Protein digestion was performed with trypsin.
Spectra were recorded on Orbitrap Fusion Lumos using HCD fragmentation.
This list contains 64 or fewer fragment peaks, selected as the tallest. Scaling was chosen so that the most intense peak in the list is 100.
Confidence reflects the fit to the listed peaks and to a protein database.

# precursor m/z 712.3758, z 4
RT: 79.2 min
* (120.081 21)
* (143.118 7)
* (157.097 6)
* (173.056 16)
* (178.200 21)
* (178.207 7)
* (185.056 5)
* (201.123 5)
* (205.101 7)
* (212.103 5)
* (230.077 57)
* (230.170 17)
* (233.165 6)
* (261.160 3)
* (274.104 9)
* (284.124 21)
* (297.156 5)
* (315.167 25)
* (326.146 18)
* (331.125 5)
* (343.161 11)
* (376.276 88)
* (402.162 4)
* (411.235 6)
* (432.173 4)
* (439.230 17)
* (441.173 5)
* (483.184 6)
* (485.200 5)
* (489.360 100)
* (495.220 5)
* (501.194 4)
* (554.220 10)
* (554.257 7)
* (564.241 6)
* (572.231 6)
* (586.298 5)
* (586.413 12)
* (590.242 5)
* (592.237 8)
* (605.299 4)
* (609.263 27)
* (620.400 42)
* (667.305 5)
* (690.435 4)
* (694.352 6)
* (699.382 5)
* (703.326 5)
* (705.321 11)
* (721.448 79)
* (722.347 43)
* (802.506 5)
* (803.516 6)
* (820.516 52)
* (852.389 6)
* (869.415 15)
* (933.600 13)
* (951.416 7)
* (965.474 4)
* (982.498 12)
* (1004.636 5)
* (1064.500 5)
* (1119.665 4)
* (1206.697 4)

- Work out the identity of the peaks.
  y(1) +K[+229.1629] (376.28); y(2) +L (489.36); y(3) +M (620.40); y(4) +T (721.45); y(5) +V (820.52); y(6) +I (933.60); y(7) +A (1004.64); y(8) +D (1119.67); y(9) +S (1206.70); b(2) +DG (173.06); b(3) +G (230.08); b(4) +I (343.16); b(10) (951.42); b(11) +I (1064.50); y(5)-H2O (802.51); b(8)-H2O (705.32); a(4) (315.17); internal LS (201.12); internal PN (212.10); internal IF-CO (233.17); internal IF (261.16); internal ASD (274.10); internal PAD (284.12); internal PNN (326.15); internal GASD (331.13); internal PNNI (439.23); internal DPNN (441.17); internal PADPN (495.22); internal PNNIF (586.30); internal PADPNN (609.26); internal PNNIFL (699.38); imm. F (120.08); intact tag (230.17)

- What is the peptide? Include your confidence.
  * DGGIPADPNNIFLSTGASDAIVTMLK[+229.1629] (prob. 99%)

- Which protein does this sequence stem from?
  Alanine aminotransferase 1 (Gpt, Q8QZR5), residues 144 to 169.